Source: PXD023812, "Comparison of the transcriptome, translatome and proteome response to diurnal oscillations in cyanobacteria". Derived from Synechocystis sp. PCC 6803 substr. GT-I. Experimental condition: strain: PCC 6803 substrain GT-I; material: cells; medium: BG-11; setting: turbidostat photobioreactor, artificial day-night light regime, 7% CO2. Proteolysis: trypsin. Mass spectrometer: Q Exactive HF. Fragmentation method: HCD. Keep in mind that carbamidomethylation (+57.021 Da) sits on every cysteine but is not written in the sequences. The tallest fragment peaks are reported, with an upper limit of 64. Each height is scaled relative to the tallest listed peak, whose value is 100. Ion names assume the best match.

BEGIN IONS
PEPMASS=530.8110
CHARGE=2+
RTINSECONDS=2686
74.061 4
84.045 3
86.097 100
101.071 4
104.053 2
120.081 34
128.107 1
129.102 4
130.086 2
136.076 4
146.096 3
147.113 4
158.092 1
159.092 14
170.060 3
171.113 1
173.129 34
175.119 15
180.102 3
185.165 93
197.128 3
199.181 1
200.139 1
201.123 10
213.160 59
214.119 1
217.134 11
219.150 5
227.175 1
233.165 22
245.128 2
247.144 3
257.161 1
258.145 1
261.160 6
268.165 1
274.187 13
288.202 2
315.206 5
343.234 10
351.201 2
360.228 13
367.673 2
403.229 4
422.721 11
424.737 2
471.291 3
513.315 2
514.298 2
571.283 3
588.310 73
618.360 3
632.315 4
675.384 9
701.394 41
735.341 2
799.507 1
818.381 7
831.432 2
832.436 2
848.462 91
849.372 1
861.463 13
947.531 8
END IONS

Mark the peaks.
y1 175.119
y2 274.187
y3 403.229
y5 588.310
y6 701.394
y6²⁺ 351.201
y7 848.462
y7²⁺ 424.737
y8 947.531
b2 213.160
b3 360.228
y1-NH3 158.092
y2-NH3 257.161
y5-NH3 571.283
y7-NH3 831.432
a2 185.165
internal-LG 171.113
internal-VF-CO 219.150
internal-FL-CO 233.165
internal-VF 247.144
internal-FL 261.160
immonium E-H2O 84.045
immonium L/I 86.097
immonium Q 101.071
immonium F 120.081
y7-NH3+i 832.436

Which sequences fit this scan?
IVFLGQEVR
Certainty: almost certain
Likely co-fragmented peptide: TVWGFGAPVK, charge 2, m/z 531.29; its peaks: y1 147.113, b2 201.123, y3 343.234, y5 471.291, y6 618.360, y7 675.384, y8 861.463